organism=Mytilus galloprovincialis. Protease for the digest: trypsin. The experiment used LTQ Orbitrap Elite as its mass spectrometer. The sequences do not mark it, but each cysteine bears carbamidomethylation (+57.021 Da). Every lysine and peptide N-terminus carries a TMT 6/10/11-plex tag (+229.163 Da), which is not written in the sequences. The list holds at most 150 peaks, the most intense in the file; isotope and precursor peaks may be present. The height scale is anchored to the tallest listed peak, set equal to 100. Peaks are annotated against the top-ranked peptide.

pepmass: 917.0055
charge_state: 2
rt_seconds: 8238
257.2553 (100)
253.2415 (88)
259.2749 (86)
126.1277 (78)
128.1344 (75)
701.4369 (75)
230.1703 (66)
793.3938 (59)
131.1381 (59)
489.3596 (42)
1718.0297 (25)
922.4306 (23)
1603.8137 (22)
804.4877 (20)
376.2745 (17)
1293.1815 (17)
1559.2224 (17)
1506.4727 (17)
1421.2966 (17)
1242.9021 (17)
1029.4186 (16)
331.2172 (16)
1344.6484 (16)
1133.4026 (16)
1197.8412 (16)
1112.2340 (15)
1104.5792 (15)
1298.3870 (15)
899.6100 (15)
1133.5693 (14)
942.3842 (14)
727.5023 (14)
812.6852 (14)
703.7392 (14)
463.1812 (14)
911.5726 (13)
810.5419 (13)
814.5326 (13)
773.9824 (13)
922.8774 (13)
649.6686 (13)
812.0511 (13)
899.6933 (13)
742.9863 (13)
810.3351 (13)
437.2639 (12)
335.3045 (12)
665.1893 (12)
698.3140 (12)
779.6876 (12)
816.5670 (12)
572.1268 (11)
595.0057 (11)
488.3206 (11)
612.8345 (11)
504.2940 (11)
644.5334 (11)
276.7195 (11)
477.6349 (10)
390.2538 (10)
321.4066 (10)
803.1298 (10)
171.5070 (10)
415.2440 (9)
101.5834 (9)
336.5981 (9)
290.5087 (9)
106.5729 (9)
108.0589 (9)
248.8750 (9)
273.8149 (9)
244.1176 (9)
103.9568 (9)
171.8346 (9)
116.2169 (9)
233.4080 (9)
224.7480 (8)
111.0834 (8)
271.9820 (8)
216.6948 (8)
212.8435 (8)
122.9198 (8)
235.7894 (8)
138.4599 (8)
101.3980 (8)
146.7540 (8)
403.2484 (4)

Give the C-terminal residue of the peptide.
Lysine (K)

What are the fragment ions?
376.2745 y1
489.3596 y2
701.4369 y4
911.5726 y6
331.2172 b1
793.3938 b5
922.4306 b6
1344.6484 b10
390.2538 a2
230.1703 intact tag
126.1277 reporter ion
128.1344 reporter ion
131.1381 reporter ion

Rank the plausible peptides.
#1 TSPYDEPIPDLK | very strong, 99%